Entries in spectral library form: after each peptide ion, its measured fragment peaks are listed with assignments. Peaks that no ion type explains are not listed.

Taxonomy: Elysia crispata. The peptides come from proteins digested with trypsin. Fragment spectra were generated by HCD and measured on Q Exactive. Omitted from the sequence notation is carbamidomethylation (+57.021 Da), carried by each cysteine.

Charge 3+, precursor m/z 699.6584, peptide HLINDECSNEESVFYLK
147.113 27 y1
223.155 46 a2
251.150 90 b2
260.197 43 y2
334.177 23 int. SVF
346.225 30 b3-H2O
364.236 33 b3
423.262 41 y3
478.279 27 b4
570.331 52 y4
593.303 100 b5
669.398 21 y5
705.329 29 b6-NH3
722.348 90 b6
756.433 39 y6
885.472 45 y7
1215.593 14 y10
1341.544 15 b11
Est. probability: 99%

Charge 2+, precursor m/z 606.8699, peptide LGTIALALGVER
84.045 11 immonium E-H2O
86.097 100 immonium L/I
102.055 8 immonium E
143.118 22 a2
158.092 4 y1-NH3
171.112 11 b2
175.119 20 y1
244.167 4 a3
254.150 12 b3-H2O
272.162 9 b3
343.199 4 int. GTIA
438.270 5 b5-H2O
460.251 8 y4
573.333 11 y5
644.373 15 y6
757.459 17 y7
828.494 25 y8
941.568 6 y9
Est. probability: 99%

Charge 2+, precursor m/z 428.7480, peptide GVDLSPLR
60.045 15 immonium S
70.066 52 immonium P
72.081 85 immonium V
86.097 89 immonium L/I
88.040 4 immonium D
112.087 3 immonium R-NH3
129.102 100 a2
157.097 10 b2
158.093 4 y1-NH3
173.128 11 int. LS-CO
175.119 23 y1
201.123 10 int. LS
272.125 7 b3
288.203 5 y2
385.256 7 y3
472.285 8 y4
585.372 4 y5
700.396 8 y6
Est. probability: 99%

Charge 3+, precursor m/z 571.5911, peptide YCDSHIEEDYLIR
133.043 10 immonium C(cam)
136.076 100 immonium Y
175.119 27 y1
322.116 4 int. DSH-H2O
340.126 7 int. DSH
401.289 9 y3
547.323 4 y4-NH3
564.350 19 y4
679.381 7 y5
808.424 10 y6
937.460 29 y7
1050.549 21 y8
Est. probability: 99%

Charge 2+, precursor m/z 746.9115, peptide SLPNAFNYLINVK
120.081 59 immonium F
129.102 58 y1-H2O
130.087 12 y1-NH3
136.076 100 immonium Y
147.113 28 y1
173.129 48 a2
201.123 21 b2
246.181 14 y2
283.140 37 int. PNA
360.225 25 y3
391.198 14 int. NYL
473.311 20 y4
586.390 23 y5
749.454 24 y6
863.496 26 y7
1010.567 14 y8
1081.591 14 y9
Est. probability: 99%